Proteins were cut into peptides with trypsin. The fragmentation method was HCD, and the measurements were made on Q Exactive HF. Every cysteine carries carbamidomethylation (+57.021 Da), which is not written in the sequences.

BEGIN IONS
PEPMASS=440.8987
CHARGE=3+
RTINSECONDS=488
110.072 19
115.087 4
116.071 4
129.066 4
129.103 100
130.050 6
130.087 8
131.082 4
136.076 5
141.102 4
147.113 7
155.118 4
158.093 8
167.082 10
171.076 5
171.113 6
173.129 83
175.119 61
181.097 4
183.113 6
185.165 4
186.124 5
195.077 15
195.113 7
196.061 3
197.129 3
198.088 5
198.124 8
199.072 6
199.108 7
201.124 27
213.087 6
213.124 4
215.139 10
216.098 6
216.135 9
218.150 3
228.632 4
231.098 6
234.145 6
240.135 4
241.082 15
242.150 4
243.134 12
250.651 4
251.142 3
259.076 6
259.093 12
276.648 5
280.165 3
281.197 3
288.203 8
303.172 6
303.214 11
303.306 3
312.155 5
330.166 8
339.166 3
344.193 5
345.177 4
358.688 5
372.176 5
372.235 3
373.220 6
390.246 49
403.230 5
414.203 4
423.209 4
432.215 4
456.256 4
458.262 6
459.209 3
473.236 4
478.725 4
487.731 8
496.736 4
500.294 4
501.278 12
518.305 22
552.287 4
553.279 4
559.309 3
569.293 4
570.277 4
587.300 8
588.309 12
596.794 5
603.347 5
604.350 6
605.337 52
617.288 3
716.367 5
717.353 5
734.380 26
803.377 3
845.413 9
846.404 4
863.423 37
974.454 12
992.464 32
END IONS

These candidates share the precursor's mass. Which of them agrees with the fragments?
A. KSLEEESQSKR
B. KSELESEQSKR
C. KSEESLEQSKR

It's A: KSLEEESQSKR. Matched b and y fragment ions: 17 for A, 14 for B and 9 for C.

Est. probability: 0.99
What each peak is:
m/z 158.093: y1-NH3
m/z 173.129: int. SL-CO
m/z 175.119: y1
m/z 183.113: int. SL-H2O
m/z 198.088: int. SQ-H2O
m/z 198.124: b2-H2O
m/z 199.108: b2-NH3
m/z 201.124: int. SL
m/z 215.139: int. LE-CO
m/z 216.098: int. SQ
m/z 216.135: b2
m/z 231.098: int. EE-CO
m/z 241.082: int. EE-H2O
m/z 243.134: int. LE
m/z 250.651: y4-H2O²⁺
m/z 251.142: y4-NH3²⁺
m/z 259.093: int. EE
m/z 303.172: y5²⁺
m/z 303.214: y2
m/z 312.155: int. SLE-H2O
m/z 330.166: int. SLE
m/z 344.193: int. QSK
m/z 358.688: y6-H2O²⁺
m/z 372.176: int. LEE
m/z 372.235: y3-H2O
m/z 373.220: y3-NH3
m/z 390.246: y3
m/z 423.209: y7-H2O²⁺
m/z 432.215: y7²⁺
m/z 458.262: b4
m/z 459.209: int. SLEE
m/z 487.731: y8-H2O²⁺
m/z 496.736: y8²⁺
m/z 500.294: y4-H2O
m/z 501.278: y4-NH3
m/z 518.305: y4
m/z 553.279: y9²⁺
m/z 559.309: a5
m/z 569.293: b5-H2O
m/z 570.277: b5-NH3
m/z 587.300: b5
m/z 588.309: y5-NH3
m/z 596.794: y10²⁺
m/z 605.337: y5
m/z 716.367: y6-H2O
m/z 717.353: y6-NH3
m/z 734.380: y6
m/z 803.377: b7
m/z 845.413: y7-H2O
m/z 846.404: y7-NH3
m/z 863.423: y7
m/z 974.454: y8-H2O
m/z 992.464: y8